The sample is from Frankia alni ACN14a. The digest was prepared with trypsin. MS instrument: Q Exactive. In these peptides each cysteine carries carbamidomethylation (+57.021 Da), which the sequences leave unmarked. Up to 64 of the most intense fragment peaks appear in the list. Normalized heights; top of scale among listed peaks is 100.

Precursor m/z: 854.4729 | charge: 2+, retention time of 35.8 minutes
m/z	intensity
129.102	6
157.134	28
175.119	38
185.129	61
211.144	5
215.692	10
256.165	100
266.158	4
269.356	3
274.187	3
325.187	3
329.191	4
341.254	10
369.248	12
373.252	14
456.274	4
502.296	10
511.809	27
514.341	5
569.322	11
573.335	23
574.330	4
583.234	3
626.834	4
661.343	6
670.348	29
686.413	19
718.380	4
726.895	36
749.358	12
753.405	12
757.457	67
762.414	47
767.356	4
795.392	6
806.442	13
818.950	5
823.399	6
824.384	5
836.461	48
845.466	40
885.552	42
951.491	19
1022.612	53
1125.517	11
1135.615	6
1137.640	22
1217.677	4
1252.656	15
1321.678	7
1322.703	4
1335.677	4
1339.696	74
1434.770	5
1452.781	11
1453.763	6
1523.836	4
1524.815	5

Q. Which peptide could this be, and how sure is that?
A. ALAISDDHKALAEVVR (confidence 0.99)

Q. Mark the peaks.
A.
| m/z | ion |
|---|---|
| 175.119 | y1 +R |
| 274.187 | y2 +V |
| 373.252 | y3 +V |
| 502.296 | y4 +E |
| 573.335 | y5 +A |
| 686.413 | y6 +L |
| 757.457 | y7 +A |
| 885.552 | y8 +K |
| 1022.612 | y9 +H |
| 511.809 | y9++ |
| 1137.640 | y10 +D |
| 569.322 | y10++ |
| 1252.656 | y11 +D |
| 626.834 | y11++ |
| 1339.696 | y12 +S |
| 670.348 | y12++ |
| 1452.781 | y13 +I |
| 726.895 | y13++ |
| 1523.836 | y14 +A |
| 762.414 | y14++ |
| 818.950 | y15++ +L |
| 185.129 | b2 +AL |
| 256.165 | b3 +A |
| 369.248 | b4 +I |
| 456.274 | b5 +S |
| 823.399 | b8 +DDH |
| 951.491 | b9 +K |
| 1135.615 | b11 +AL |
| 1335.677 | b13 +AE |
| 1434.770 | b14 +V |
| 1321.678 | y12-H2O |
| 661.343 | y12-H2O++ |
| 718.380 | y13-NH3++ |
| 753.405 | y14-H2O++ |
| 157.134 | a2 |
| 341.254 | a4 |
| 845.466 | p-H2O++ |

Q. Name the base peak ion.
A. m/z 256.165 is b3: the first 3 residues (ALA), charge 1+.

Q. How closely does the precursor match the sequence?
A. By calculation the m/z is 854.4730, which means an error of -0.2 ppm.

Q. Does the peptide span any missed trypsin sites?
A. Yes, 1; the enzyme did not cut after K9.